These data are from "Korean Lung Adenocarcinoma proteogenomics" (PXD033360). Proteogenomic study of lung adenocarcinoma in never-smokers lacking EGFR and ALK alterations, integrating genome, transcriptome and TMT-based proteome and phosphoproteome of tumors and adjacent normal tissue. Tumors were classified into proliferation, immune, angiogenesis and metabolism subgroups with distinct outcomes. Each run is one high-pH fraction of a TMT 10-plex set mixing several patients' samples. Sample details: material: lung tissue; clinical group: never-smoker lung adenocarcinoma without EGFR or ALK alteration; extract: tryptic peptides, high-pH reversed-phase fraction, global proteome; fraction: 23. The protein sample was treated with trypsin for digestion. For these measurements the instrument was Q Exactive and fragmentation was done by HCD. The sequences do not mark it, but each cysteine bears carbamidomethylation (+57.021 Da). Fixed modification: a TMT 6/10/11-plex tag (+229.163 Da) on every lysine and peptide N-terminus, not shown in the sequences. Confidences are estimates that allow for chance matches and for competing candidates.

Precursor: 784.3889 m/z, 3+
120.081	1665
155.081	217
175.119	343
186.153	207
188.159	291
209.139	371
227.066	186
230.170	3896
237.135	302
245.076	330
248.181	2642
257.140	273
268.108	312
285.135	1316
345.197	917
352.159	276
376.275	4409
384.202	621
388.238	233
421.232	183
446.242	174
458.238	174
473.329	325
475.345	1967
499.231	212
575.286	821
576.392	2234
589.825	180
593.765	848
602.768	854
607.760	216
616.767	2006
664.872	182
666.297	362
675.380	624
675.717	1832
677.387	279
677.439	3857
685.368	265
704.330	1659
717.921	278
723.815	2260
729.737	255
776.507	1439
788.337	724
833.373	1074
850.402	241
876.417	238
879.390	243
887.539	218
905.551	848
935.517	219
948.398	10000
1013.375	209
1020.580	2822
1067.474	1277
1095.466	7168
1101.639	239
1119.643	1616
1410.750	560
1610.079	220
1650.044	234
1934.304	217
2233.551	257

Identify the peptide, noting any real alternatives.
1. DTEEEDFHVDQ[+0.9840]VTTVK 90%

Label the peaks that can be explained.
- 120.081: imm. F
- 209.139: int HV-CO
- 227.066: int ED-H2O
- 230.170: tag ion
- 237.135: int HV
- 245.076: int ED
- 257.140: int FH-CO
- 285.135: int FH
- 345.197: b1
- 352.159: int HVD
- 376.275: y1
- 384.202: int FHV
- 446.242: b2
- 475.345: y2
- 499.231: int DFHV
- 575.286: b3
- 576.392: y3
- 607.760: b8-H2O^2
- 616.767: b8^2
- 666.297: b9^2
- 677.439: y4
- 704.330: b4
- 723.815: b10^2
- 776.507: y5
- 788.337: b11^2
- 833.373: b5
- 879.390: b13-H2O^2
- 887.539: y6-H2O
- 905.551: y6
- 948.398: b6
- 1020.580: y7
- 1067.474: a7
- 1095.466: b7
- 1101.639: y8-H2O
- 1119.643: y8

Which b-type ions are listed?
b1, b2, b3, b4, b5, b6, b7, b8, b9, b10 and b11.

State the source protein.
Alpha-1-antitrypsin (SERPINA1, P01009), residues 226 to 241.